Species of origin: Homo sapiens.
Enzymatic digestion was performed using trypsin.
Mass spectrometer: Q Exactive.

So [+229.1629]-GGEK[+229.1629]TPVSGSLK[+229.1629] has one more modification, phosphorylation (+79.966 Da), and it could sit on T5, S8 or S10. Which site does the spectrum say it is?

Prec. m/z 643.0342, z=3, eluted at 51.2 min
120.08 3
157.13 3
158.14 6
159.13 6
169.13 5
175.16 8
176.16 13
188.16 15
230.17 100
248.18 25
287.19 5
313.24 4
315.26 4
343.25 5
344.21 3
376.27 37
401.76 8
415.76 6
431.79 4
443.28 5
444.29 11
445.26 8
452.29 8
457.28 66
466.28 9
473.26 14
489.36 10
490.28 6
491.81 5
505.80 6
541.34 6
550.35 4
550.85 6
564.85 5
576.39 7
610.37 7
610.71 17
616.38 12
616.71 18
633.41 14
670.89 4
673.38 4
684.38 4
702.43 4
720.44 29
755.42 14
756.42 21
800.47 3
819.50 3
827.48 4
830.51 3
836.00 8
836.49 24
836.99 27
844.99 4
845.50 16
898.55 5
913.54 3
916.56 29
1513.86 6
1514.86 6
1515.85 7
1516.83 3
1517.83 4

T5 is the site: [+229.1629]-GGEK[+229.1629]T[+79.9663]PVSGSLK[+229.1629]. Looking at y5 at 720.44 and y7 at 916.56, the match is with T5, not with S8. The assignment to T5 agrees with y4 at 633.41, y5 at 720.44 and y7 at 916.56, while the assignment to S10 does not.

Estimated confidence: very high
Annotated peaks: [(230.17, "cleaved tag"), (287.19, "b1"), (344.21, "b2"), (376.27, "y1"), (415.76, "b4++"), (445.26, "a3"), (457.28, "b5-H3PO4++"), (473.26, "b3"), (489.36, "y2"), (505.80, "b6-H3PO4++"), (576.39, "y3"), (610.37, "p-H3PO4+++"), (633.41, "y4"), (670.89, "b10-H3PO4++"), (702.43, "y5-H2O"), (720.44, "y5"), (830.51, "b4"), (898.55, "y7-H2O"), (913.54, "b5-H3PO4"), (916.56, "y7")]